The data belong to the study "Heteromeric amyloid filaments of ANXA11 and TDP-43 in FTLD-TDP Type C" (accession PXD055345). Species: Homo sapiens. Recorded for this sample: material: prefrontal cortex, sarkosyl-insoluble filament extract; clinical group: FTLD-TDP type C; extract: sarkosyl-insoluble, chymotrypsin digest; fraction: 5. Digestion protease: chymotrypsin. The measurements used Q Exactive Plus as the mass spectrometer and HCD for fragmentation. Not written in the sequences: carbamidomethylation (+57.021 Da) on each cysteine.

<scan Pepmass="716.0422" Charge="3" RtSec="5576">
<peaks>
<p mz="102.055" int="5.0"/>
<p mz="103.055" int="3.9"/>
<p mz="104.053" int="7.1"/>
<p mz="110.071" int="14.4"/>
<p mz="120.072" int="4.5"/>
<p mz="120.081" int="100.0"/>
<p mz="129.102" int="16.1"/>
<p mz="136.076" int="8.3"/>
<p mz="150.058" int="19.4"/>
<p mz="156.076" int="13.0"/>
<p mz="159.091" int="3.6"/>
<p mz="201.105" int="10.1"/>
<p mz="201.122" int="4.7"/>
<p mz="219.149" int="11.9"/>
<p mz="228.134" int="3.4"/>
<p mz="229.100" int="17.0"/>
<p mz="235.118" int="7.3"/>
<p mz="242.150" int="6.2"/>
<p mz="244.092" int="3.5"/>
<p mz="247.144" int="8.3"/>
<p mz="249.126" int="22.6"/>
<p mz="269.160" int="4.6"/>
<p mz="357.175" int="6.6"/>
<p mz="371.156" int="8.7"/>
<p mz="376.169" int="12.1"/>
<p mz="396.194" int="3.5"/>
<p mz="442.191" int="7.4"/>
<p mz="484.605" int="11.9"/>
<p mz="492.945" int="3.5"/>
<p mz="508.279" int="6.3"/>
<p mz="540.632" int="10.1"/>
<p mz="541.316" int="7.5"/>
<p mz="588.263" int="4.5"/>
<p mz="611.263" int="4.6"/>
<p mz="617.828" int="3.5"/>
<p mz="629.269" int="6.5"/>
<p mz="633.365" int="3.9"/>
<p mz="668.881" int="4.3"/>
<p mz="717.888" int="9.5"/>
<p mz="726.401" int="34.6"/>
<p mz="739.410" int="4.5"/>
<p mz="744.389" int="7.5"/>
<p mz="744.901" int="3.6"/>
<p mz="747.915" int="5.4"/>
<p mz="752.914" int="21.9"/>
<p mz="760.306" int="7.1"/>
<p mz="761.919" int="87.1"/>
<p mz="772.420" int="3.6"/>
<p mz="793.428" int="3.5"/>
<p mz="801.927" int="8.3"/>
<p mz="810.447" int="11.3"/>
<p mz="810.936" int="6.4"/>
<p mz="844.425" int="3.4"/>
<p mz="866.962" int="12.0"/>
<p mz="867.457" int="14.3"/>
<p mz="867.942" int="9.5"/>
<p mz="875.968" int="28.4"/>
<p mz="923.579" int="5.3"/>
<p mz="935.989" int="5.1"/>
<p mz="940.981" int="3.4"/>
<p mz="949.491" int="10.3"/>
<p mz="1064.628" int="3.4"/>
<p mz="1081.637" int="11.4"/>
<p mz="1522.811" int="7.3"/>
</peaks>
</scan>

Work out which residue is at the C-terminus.
M = methionine.

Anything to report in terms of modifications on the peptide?
No modification to report.

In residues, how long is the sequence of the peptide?
The peptide is 21 residues long.

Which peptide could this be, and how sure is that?
QGGAKRVIISAPSADAPMFVM - 99%

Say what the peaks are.
120.081 (F immonium); 761.919 (b16^2); 726.401 (b15^2); 875.968 (b18^2); 249.126 (y2); 752.914 (b16-H2O^2); 150.058 (y1); 229.100 (internal PM); 867.457 (b18-NH3^2); 376.169 (internal PMF); 866.962 (b18-H2O^2); 219.149 (internal FV-CO); 1081.637 (b11); 810.447 (b17^2); 949.491 (b19^2); 201.105 (internal PM-CO); 717.888 (b15-NH3^2); 371.156 (internal PSAD); 247.144 (internal FV); 801.927 (b17-NH3^2); 442.191 (internal PSADA); 1522.811 (b16); 104.053 (M immonium); 923.579 (b9); 201.122 (internal IS); 668.881 (b14^2); 633.365 (b13^2); 396.194 (y3); 844.425 (y16-NH3^2); 1064.628 (b11-NH3); 940.981 (b19-NH3^2)

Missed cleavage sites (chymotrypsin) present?
1 altogether: after F19.

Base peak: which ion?
m/z 120.081 is assigned as F immonium, that is, the immonium ion of phenylalanine.

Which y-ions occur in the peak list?
y1, y2 and y3.